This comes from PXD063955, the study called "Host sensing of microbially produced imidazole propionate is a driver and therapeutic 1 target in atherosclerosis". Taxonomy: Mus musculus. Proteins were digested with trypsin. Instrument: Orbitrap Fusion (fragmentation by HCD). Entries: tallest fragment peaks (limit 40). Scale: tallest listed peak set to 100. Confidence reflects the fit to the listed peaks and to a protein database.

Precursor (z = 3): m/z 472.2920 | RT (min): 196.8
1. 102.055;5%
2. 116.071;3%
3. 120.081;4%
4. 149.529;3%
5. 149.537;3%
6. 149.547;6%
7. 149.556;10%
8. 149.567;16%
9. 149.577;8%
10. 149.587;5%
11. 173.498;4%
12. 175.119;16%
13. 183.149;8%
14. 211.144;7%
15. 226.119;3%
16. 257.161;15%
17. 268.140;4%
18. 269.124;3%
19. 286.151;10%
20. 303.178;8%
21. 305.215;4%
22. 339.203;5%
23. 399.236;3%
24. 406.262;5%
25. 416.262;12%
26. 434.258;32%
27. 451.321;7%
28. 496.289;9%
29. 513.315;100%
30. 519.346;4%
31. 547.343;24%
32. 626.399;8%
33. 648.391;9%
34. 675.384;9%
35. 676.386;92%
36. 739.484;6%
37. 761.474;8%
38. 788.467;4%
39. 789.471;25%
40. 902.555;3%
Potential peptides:
  [TMTpro]-EIEIIPLQR 99%
Formula: C58[13C]7H112N14[15N]2O18 | Theoretical neutral mass: 1413.8516 Da | Error: +1.8 ppm | Protein: Inositol monophosphatase 1 (Impa1, O55023) | Location: 265-273 | Taxon: Mus musculus | Observed mass: 1413.854 Da | Order not shown by the fragments: none
Assignments: 102.06 (imm. E) | 175.12 (y1) | 183.15 (int. IP-CO) | 211.14 (int. IP) | 257.16 (y4²⁺) | 286.15 (y2-NH3) | 303.18 (y2) | 305.22 (cleaved tag) | 339.20 (int. PLQ) | 399.24 (y3-NH3) | 406.26 (a1) | 416.26 (y3) | 434.26 (b1) | 496.29 (y4-NH3) | 513.32 (y4) | 519.35 (a2) | 547.34 (b2) | 626.40 (y5) | 648.39 (a3) | 676.39 (b3) | 739.48 (y6) | 761.47 (a4) | 789.47 (b4) | 902.56 (b5)